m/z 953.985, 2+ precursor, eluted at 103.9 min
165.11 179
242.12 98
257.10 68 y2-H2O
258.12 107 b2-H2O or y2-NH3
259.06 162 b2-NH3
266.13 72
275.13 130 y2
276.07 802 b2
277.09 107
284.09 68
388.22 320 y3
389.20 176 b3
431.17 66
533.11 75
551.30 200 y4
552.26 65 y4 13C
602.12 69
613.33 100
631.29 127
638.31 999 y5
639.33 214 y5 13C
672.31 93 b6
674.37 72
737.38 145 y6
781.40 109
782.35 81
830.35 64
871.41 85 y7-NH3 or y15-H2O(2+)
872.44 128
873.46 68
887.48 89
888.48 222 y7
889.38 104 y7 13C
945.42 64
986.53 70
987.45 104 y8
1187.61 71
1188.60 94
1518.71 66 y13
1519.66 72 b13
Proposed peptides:
  FQIPSVFTVC[Trioxidation]VSYLQK | strong, 90%
Modified residues: trioxidation on C10 | Formula: C88H135N19O26S | Backbone bonds with an ion: 10 of 15 | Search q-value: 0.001 | Source protein: Kelch-like protein 41 (KLHL41, O60662) | Residues: 113-128 | Measured neutral mass: 1905.955 Da | Order taken from the database: F1-Q2, P4-V6, F7-T8, Q15-K16

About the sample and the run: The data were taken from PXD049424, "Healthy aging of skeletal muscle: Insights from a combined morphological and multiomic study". Organism of origin: Homo sapiens. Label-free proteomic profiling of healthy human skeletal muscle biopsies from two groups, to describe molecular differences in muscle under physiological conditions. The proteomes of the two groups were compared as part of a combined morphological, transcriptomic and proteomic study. Sample conditions: material: skeletal muscle biopsy; clinical group: healthy (no neuromuscular disorder); extract: whole tissue protein lysate, tryptic digest. Enzyme: trypsin. Fragmentation was carried out by HCD, with Orbitrap Fusion Lumos as the instrument. Expect fragment mass errors of up to 0.5 m/z.